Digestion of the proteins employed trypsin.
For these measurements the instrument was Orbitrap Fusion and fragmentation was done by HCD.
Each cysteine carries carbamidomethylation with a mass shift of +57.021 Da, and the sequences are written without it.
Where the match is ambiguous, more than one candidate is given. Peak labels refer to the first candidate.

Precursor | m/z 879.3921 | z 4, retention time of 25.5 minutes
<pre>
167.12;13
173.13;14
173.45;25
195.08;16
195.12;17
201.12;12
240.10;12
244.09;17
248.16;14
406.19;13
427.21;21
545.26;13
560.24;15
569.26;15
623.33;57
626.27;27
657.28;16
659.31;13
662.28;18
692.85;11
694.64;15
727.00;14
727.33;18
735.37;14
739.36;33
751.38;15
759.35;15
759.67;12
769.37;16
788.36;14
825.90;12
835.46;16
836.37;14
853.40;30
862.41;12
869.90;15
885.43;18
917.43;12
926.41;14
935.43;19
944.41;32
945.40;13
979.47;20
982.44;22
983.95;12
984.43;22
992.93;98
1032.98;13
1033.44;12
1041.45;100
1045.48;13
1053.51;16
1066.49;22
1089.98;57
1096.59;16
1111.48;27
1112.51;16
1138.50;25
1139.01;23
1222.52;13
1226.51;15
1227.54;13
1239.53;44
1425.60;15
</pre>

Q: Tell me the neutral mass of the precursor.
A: The calculation (m/z − 1.00728) × 4 returns 3513.539 Da.

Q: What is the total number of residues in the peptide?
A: Length: 31 residues.

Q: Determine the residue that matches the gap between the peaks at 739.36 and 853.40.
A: A gap of 114.04 fits asparagine (N), residue mass 114.04.

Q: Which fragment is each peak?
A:
427.21 → y3 +RHD
623.33 → y5 +PV
751.38 → y6 +Q
1066.49 → y9 +GEE
1226.51 → y10 +C
1425.60 → y12 +QA
944.41 → y16++
992.93 → y17++ +P
662.28 → y17+++
1041.45 → y18++ +P
694.64 → y18+++
1089.98 → y19++ +P
727.00 → y19+++
1138.50 → y20++ +P
759.35 → y20+++
195.08 → b2 +GH
406.19 → b4 +PN
569.26 → b5 +Y
626.27 → b6 +G
739.36 → b7 +L
853.40 → b8 +N
982.44 → b9 +E
1111.48 → b10 +E
1239.53 → b11 +Q
1045.48 → b19++
862.41 → y7-H2O
836.37 → b8-NH3
1222.52 → b11-NH3
935.43 → b17-H2O++
244.09 → internal NE
659.31 → internal PNYGLN

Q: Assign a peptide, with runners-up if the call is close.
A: GHPNYGLNEEQPPPPPYSDQACGEEQPVRHD, 99%

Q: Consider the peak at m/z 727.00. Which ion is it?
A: m/z 727.00 is labelled y19+++, which refers to the last 19 residues (PPPPYSDQACGEEQPVRHD), charge 3+.

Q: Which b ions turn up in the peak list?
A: b2, b4, b5, b6, b7, b8, b9, b10, b11 and b19.

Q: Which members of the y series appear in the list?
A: y3, y5, y6, y9, y10, y12, y16, y17, y18, y19 and y20.